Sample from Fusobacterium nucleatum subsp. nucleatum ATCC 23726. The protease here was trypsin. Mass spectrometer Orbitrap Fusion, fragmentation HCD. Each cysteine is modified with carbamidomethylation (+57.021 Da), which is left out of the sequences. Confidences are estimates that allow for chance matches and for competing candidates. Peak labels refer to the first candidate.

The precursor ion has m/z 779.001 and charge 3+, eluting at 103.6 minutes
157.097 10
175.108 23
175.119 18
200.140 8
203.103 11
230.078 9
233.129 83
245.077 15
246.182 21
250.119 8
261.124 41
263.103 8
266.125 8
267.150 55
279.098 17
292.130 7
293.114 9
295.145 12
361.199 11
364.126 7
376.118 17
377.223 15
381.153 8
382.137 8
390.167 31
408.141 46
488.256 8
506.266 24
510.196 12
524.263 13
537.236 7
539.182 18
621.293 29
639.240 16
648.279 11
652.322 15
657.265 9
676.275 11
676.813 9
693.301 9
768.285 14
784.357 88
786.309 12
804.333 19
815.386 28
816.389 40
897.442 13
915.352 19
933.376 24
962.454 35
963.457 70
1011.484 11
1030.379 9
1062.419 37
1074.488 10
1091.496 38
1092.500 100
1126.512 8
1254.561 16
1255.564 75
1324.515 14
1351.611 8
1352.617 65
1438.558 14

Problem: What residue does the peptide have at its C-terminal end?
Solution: It is lysine (K).

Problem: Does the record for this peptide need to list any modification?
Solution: No modification to report.

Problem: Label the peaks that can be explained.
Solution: y2 at 246.182, y3 at 377.223, y4 at 506.266, y5 at 621.293, y6 at 784.357, y7 at 897.442, y8 at 1011.484, y9 at 1126.512, b2 at 295.145, b5 at 676.275, b6 at 804.333, b7 at 933.376, b8 at 1062.419, b10 at 1324.515, b11 at 1438.558, y4-H2O at 488.256, y10-H2O at 1255.564, y11-NH3^2+ at 693.301, a2 at 267.150, a5 at 648.279, int. EDH-H2O at 364.126, int. DEM at 376.118, int. DHQ at 381.153, int. EDH at 382.137, int. YDE at 408.141, int. EDHQ at 510.196, int. YDEM at 539.182

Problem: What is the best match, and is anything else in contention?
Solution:
1. FFEDHQEEFDNIYDEMVK, probability 0.99

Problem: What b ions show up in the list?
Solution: b2, b5, b6, b7, b8, b10 and b11.

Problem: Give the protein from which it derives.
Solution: Oligoendopeptidase, M3 family (HMPREF0397_0887, D5RCF2), residues 183 to 200.

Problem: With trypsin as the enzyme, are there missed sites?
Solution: None.